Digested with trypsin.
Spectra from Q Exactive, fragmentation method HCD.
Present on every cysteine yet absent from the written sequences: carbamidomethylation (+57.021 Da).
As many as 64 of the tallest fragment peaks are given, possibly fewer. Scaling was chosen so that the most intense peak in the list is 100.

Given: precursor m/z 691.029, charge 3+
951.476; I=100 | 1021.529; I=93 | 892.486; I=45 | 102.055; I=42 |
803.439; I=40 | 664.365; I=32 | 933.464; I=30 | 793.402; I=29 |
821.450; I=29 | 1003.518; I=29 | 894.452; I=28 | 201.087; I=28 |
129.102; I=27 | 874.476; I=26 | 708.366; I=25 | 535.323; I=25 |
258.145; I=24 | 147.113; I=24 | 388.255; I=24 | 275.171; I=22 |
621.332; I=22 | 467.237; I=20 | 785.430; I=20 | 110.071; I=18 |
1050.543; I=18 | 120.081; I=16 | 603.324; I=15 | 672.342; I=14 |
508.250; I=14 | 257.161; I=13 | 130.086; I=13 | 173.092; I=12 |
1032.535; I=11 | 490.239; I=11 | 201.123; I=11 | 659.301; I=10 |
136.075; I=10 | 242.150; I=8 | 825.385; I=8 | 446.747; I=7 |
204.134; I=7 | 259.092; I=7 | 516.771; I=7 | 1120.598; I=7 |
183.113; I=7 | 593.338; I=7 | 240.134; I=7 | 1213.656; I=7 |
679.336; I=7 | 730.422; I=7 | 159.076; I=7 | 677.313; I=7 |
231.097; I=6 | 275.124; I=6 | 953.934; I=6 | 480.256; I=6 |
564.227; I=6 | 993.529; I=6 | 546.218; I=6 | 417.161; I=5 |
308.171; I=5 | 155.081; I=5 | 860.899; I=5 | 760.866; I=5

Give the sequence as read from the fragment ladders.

The precursor m/z of 691.029 at charge 3+ translates to a neutral mass of 2070.065 Da.

For the y series, read from the C-terminus and start from water plus a proton (19.018):
y1 147.113: +128.095 = K
y2 275.171: +128.058 = Q
y3 388.255: +113.084 = L/I
y4 535.323: +147.068 = F
y5 664.365: +129.042 = E
y6 793.402: +129.037 = E
y7 894.452: +101.050 = T
y8 951.476: +57.024 = G
y9 1050.543: +99.067 = V
Difference between MH+ and the last y ion: 1020.53 = a stretch of undetermined residues

Starting from a proton (1.007), the b series reads from the N-terminus:
b2 201.087: +200.080 = a gap, perhaps A + E
b(n) 508.250: +307.163 = a stretch of undetermined residues
b(n) 621.332: +113.082 = L/I
b(n) 708.366: +87.034 = S
b(n) 821.450: +113.084 = L/I
b(n) 892.486: +71.036 = A
b(n) 1021.529: +129.043 = E
b(n) 1120.598: +99.069 = V

These singly charged ions give only part of the sequence: [200.080 Da][307.163 Da]LSLAEVGTEEFLQK. Read L as L or I.

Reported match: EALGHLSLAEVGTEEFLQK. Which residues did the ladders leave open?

The gap of 200.080 is EA, calculated 200.080.
The gap of 307.163 is LGH, calculated 307.164.
Calculated mass 2070.063 Da; observed 2070.065 Da.

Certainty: very high
Annotated peaks: a1 102.055, immonium H 110.071, immonium F 120.081, y1-H2O 129.102, y1-NH3 130.086, y1 147.113, int GT 159.076, a2 173.092, int LS-H2O 183.113, b2 201.087, int LS 201.123, int TE 231.097, int LQ 242.150, y2-H2O 257.161, y2-NH3 258.145, int EE 259.092, y2 275.171, int LGH 308.171, y3 388.255, int GTEE 417.161, b9^2+ 446.747, y8-H2O^2+ 467.237, a5 480.256, b5-H2O 490.239, b5 508.250, y9-H2O^2+ 516.771, y4 535.323, a6 593.338, b6-H2O 603.324, b6 621.332, y5 664.365, b7 708.366, y6 793.402, b8-H2O 803.439, b8 821.450, b9-H2O 874.476, b9 892.486, y7 894.452, y8-H2O 933.464, y8 951.476, a10 993.529, b10-H2O 1003.518, b10 1021.529, y9-H2O 1032.535, y9 1050.543, b11 1120.598